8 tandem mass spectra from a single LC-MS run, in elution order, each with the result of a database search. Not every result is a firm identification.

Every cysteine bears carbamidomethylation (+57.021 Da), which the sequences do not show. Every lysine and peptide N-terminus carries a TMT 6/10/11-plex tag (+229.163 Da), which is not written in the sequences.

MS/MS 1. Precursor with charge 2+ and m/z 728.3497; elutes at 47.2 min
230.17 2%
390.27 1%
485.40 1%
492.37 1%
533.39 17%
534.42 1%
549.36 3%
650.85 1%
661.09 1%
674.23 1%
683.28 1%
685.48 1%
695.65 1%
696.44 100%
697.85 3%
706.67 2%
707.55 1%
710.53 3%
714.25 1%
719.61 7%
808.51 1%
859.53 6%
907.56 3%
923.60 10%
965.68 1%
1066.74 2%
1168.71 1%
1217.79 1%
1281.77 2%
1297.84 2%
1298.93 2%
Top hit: CTGLM(ox)DNMLR (95%)
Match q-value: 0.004 | Residues the ladder does not order: C1-M5, N7-M8
Peaks accounted for:
230.17 2% ?
390.27 1% ?
485.40 1% ?
492.37 1% ?
533.39 17% y_4
534.42 1% y_4 13C
549.36 3% ?
650.85 1% ?
661.09 1% ?
674.23 1% ?
683.28 1% ?
685.48 1% ?
695.65 1% ?
696.44 100% ?
697.85 3% ?
706.67 2% ?
707.55 1% ?
710.53 3% ?
714.25 1% ?
719.61 7% parent-H2O++
808.51 1% b_5
859.53 6% ?
907.56 3% ?
923.60 10% b_6
965.68 1% ?
1066.74 2% ?
1168.71 1% b_8
1217.79 1% ?
1281.77 2% b_9
1297.84 2% ?
1298.93 2% ?

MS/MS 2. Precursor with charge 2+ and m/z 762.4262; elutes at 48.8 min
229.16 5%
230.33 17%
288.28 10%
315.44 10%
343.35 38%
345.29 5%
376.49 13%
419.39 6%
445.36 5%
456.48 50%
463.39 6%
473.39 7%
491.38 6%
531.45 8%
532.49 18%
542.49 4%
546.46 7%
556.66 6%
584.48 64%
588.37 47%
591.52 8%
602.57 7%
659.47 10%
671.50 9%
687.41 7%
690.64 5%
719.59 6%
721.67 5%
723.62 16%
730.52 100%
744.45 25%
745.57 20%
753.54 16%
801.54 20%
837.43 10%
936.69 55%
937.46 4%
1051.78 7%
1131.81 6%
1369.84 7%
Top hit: DQN(deam)VFVSQK (98%)
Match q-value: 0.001 | Residues the ladder does not order: S7-Q8
Peaks accounted for:
229.16 5% ?
230.33 17% ?
288.28 10% ?
315.44 10% ?
343.35 38% ?
345.29 5% b_1
376.49 13% y_1
419.39 6% y_5++
445.36 5% a_2
456.48 50% b_2-NH3
463.39 6% ?
473.39 7% b_2
491.38 6% ?
531.45 8% ?
532.49 18% ?
542.49 4% ?
546.46 7% ?
556.66 6% ?
584.48 64% ?
588.37 47% b_3
591.52 8% y_3
602.57 7% ?
659.47 10% a_4
671.50 9% ?
687.41 7% b_4
690.64 5% y_4
719.59 6% ?
721.67 5% ?
723.62 16% ?
730.52 100% ?
744.45 25% ?
745.57 20% ?
753.54 16% parent-H2O++
801.54 20% ?
837.43 10% y_5
936.69 55% y_6
937.46 4% ?
1051.78 7% y_7
1131.81 6% b_8-NH3
1369.84 7% ?

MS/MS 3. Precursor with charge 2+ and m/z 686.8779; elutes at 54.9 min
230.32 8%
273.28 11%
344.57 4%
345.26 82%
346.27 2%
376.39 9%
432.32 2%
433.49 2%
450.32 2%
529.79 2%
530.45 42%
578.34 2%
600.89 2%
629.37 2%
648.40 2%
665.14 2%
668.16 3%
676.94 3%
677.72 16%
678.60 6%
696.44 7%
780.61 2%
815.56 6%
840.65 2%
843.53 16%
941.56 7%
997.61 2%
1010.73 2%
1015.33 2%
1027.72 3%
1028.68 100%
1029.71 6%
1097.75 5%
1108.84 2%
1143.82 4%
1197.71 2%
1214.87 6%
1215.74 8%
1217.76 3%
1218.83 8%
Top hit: N(deam)STYFPGK (99%)
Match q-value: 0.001 | Residues the ladder does not order: T3-Y4, P6-G7
Peaks accounted for:
230.32 8% ?
273.28 11% ?
344.57 4% ?
345.26 82% b_1
346.27 2% ?
376.39 9% y_1
432.32 2% b_2
433.49 2% ?
450.32 2% ?
529.79 2% ?
530.45 42% y_3
578.34 2% ?
600.89 2% ?
629.37 2% ?
648.40 2% ?
665.14 2% ?
668.16 3% ?
676.94 3% ?
677.72 16% ?
678.60 6% ?
696.44 7% b_4
780.61 2% ?
815.56 6% a_5
840.65 2% ?
843.53 16% b_5
941.56 7% y_6
997.61 2% b_7
1010.73 2% y_7-H2O
1015.33 2% ?
1027.72 3% ?
1028.68 100% y_7
1029.71 6% y_7 13C
1097.75 5% ?
1108.84 2% ?
1143.82 4% ?
1197.71 2% ?
1214.87 6% ?
1215.74 8% ?
1217.76 3% ?
1218.83 8% ?

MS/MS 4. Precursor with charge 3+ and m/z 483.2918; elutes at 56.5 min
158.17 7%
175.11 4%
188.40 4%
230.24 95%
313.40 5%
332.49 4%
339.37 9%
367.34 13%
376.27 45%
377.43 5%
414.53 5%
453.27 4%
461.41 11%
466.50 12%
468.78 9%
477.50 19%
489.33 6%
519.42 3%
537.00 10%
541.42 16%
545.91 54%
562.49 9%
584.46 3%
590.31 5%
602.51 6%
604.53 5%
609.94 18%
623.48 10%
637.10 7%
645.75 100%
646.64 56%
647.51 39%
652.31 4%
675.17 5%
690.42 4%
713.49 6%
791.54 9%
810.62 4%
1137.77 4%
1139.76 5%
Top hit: HVLATLGEK and a sodium ion in place of a proton (+21.982 Da), position not fixed by the fragments (50%); NRHYGITK selected as M+1 (10%); something else (40%)
The fragments do not clearly separate these candidates.
Peaks accounted for (first sequence):
158.17 7% ?
175.11 4% ?
188.40 4% ?
230.24 95% ?
313.40 5% ?
332.49 4% ?
339.37 9% a_1
367.34 13% b_1
376.27 45% y_1
377.43 5% y_1 13C
414.53 5% ?
453.27 4% ?
461.41 11% b_7++
466.50 12% b_2
468.78 9% ?
477.50 19% parent-H2O+++
489.33 6% ?
519.42 3% ?
537.00 10% b_8++
541.42 16% y_8++
545.91 54% ?
562.49 9% b_3-NH3
584.46 3% y_3
590.31 5% ?
602.51 6% ?
604.53 5% ?
609.94 18% ?
623.48 10% ?
637.10 7% ?
645.75 100% ?
646.64 56% ?
647.51 39% ?
652.31 4% ?
675.17 5% ?
690.42 4% ?
713.49 6% ?
791.54 9% ?
810.62 4% ?
1137.77 4% ?
1139.76 5% ?

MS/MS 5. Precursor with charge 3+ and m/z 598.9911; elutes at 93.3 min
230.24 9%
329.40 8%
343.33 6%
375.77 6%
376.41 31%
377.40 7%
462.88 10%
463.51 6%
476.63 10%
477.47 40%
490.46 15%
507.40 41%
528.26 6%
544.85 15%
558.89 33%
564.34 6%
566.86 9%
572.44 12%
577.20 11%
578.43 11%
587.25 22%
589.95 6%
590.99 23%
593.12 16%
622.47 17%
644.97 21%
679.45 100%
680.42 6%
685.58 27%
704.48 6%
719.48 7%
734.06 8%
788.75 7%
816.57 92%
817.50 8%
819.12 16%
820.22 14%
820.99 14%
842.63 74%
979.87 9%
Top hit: LTGAIMHYGN(deam)MK (99%)
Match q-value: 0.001 | Residues the ladder does not order: T2-A4
Peaks accounted for:
230.24 9% ?
329.40 8% ?
343.33 6% b_1
375.77 6% ?
376.41 31% y_1
377.40 7% y_1 13C
462.88 10% ?
463.51 6% ?
476.63 10% ?
477.47 40% b_7++
490.46 15% y_6++ or y_2-NH3
507.40 41% y_2
528.26 6% ?
544.85 15% ?
558.89 33% b_8++
564.34 6% ?
566.86 9% ?
572.44 12% b_4
577.20 11% ?
578.43 11% b_9-H2O++
587.25 22% b_9++
589.95 6% ?
590.99 23% ?
593.12 16% parent-H2O+++
622.47 17% y_3
644.97 21% b_10++
679.45 100% y_4
680.42 6% y_4 13C
685.58 27% b_5
704.48 6% ?
719.48 7% ?
734.06 8% ?
788.75 7% ?
816.57 92% b_6
817.50 8% b_6 13C
819.12 16% ?
820.22 14% ?
820.99 14% ?
842.63 74% y_5
979.87 9% ?

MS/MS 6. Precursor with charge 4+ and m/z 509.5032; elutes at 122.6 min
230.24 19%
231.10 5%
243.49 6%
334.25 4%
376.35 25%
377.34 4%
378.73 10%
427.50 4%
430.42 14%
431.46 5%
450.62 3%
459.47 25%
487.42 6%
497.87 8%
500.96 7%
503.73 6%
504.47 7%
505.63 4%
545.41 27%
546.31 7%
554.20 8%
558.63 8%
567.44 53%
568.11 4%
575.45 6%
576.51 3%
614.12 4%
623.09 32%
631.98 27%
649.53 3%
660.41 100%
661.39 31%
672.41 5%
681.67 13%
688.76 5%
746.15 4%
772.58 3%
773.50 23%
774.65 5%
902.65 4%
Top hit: SIDDLEDELYAQK with a calcium ion in place of two protons (+37.947 Da) (unlocalised) (90%)
Peaks accounted for:
230.24 19% ?
231.10 5% ?
243.49 6% ?
334.25 4% ?
376.35 25% y_1
377.34 4% y_1 13C
378.73 10% ?
427.50 4% ?
430.42 14% b_2
431.46 5% b_2 13C
450.62 3% ?
459.47 25% ?
487.42 6% y_2-NH3
497.87 8% ?
500.96 7% ?
503.73 6% ?
504.47 7% y_2
505.63 4% ?
545.41 27% b_3
546.31 7% b_3 13C
554.20 8% ?
558.63 8% ?
567.44 53% y_7++
568.11 4% ?
575.45 6% y_3
576.51 3% y_3 13C
614.12 4% ?
623.09 32% y_8-H2O++
631.98 27% y_8++
649.53 3% b_9++
660.41 100% b_4
661.39 31% b_4 13C
672.41 5% ?
681.67 13% ?
688.76 5% ?
746.15 4% y_10++
772.58 3% ?
773.50 23% b_5
774.65 5% b_5 13C
902.65 4% b_6

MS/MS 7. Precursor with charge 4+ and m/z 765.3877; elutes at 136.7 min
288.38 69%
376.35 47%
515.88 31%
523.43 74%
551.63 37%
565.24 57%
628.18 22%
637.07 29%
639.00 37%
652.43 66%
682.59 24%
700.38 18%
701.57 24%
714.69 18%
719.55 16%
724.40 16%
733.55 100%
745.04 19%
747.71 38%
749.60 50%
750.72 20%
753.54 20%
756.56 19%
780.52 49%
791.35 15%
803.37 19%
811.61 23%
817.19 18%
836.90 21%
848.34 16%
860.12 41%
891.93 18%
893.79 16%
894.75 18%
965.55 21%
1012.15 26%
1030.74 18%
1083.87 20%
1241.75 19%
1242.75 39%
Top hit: RIEGGSSNVFSM(ox)FEQTQIQEFK, carrying a sodium ion in place of a proton (+21.982 Da) at an undetermined site (90%)
Peaks accounted for:
288.38 69% ?
376.35 47% y_1
515.88 31% b_8++
523.43 74% y_2
551.63 37% ?
565.24 57% b_9++
628.18 22% ?
637.07 29% ?
639.00 37% b_10++
652.43 66% y_3
682.59 24% b_11++
700.38 18% ?
701.57 24% y_9++
714.69 18% ?
719.55 16% ?
724.40 16% b_5-H2O
733.55 100% ?
745.04 19% ?
747.71 38% ?
749.60 50% ?
750.72 20% ?
753.54 20% ?
756.56 19% ?
780.52 49% y_4
791.35 15% ?
803.37 19% ?
811.61 23% b_6-H2O
817.19 18% ?
836.90 21% ?
848.34 16% y_11++
860.12 41% ?
891.93 18% y_12++
893.79 16% ?
894.75 18% ?
965.55 21% y_13++
1012.15 26% ?
1030.74 18% b_8
1083.87 20% b_17++
1241.75 19% ?
1242.75 39% ?

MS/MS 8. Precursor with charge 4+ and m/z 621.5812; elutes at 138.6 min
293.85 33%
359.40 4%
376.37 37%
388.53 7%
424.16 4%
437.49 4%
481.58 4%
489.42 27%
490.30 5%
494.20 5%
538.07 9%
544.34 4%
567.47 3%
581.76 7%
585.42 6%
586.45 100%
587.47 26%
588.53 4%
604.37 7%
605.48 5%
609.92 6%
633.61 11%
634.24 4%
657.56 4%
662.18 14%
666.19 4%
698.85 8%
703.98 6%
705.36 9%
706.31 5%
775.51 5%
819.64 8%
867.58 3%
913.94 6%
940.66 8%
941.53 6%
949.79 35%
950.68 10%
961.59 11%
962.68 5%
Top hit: IFNNGADLSGITEENAPLK with a sodium ion in place of a proton (+21.982 Da) (unlocalised) (90%)
Peaks accounted for:
293.85 33% y_3++
359.40 4% ?
376.37 37% y_1
388.53 7% ?
424.16 4% ?
437.49 4% ?
481.58 4% ?
489.42 27% y_2
490.30 5% ?
494.20 5% ?
538.07 9% b_8++
544.34 4% ?
567.47 3% ?
581.76 7% ?
585.42 6% ?
586.45 100% y_3
587.47 26% y_3 13C
588.53 4% ?
604.37 7% b_3
605.48 5% ?
609.92 6% b_10++
633.61 11% y_9++
634.24 4% ?
657.56 4% ?
662.18 14% y_10++
666.19 4% ?
698.85 8% ?
703.98 6% ?
705.36 9% y_11++
706.31 5% ?
775.51 5% b_5
819.64 8% y_13++
867.58 3% ?
913.94 6% b_15++
940.66 8% ?
941.53 6% ?
949.79 35% b_16++
950.68 10% ?
961.59 11% b_7
962.68 5% b_7 13C

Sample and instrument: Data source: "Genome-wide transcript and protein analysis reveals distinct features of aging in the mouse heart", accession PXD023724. The sample material stems from Mus musculus. Conditions of this sample: strain: Diversity Outbred; material: heart; mixed in run: 10 mice of ages 6, 12 and 18 months, both sexes. Protein digestion was performed with trypsin. Instrument: Orbitrap Fusion; fragmentation: CID. Fragment m/z values are accurate only to about 0.5.